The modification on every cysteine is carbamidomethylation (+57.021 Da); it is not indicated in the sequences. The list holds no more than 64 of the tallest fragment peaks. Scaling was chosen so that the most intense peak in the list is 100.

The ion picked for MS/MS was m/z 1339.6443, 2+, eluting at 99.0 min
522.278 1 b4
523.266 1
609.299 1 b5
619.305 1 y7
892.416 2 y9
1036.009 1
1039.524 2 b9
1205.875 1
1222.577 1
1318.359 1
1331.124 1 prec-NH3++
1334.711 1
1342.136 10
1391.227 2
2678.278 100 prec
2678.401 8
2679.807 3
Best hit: NIFFSPFSVSM[+15.9949]ALSELCLGAGGETK, uncertain
Measured neutral mass: 2677.274 Da

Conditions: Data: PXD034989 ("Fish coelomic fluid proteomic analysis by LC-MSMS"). enzyme=trypsin. These spectra were measured on timsTOF Pro.